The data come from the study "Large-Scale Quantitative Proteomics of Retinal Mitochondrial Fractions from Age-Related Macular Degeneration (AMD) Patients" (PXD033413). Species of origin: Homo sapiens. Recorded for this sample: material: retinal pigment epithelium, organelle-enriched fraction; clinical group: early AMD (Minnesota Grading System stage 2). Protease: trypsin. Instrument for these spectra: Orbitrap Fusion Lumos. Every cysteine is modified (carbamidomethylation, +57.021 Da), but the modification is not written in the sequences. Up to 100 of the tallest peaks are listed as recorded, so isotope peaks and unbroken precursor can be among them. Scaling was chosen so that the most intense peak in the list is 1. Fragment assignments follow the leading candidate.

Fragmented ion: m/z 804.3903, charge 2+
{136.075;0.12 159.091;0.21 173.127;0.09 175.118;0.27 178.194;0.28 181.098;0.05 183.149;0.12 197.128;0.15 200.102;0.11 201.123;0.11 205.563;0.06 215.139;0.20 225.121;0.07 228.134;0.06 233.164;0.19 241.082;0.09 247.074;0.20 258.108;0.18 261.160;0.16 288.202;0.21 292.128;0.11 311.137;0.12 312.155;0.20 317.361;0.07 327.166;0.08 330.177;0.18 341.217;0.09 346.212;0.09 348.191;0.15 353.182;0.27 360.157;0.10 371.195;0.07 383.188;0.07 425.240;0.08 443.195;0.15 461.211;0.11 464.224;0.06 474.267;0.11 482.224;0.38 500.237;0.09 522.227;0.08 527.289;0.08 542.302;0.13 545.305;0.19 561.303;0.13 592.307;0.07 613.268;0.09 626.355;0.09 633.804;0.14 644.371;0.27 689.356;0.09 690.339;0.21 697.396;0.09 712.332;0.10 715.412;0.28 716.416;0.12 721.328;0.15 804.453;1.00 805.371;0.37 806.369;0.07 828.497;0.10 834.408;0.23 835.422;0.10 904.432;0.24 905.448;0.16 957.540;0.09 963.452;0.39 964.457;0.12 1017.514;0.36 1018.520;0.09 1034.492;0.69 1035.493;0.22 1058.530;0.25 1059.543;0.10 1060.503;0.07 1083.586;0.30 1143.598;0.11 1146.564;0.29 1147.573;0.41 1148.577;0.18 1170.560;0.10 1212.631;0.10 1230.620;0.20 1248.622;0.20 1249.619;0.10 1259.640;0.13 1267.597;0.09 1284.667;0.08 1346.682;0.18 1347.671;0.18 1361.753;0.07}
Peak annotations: 1034.49 (y9), 1147.57 (y10), 963.45 (y8), 175.12 (y1), 834.41 (y7), 1035.49 (y9 iso1), 1230.62 (y11-H2O), 247.07 (b2), 1248.62 (y11), 1148.58 (y10 iso1), 443.20 (b4-H2O), 721.33 (y6), 964.46 (y8 iso1), 1249.62 (y11 iso1), 360.16 (b3), 500.24 (int ELQE), 464.22 (y4)
Sequences that fit:
  MDLTLAELQEMASR: 99%
Formula: C66H114N18O24S2 | Explained intensity: 25% | Bond coverage: 9 of 13 | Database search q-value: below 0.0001 | Protein: Apoptosis-stimulating of p53 protein 2 (TP53BP2, Q13625) | Residues: 124-137 | Precursor neutral mass: 1606.766 Da | Residues the ladder does not order: M1-D2, Q9-E10, M11-S13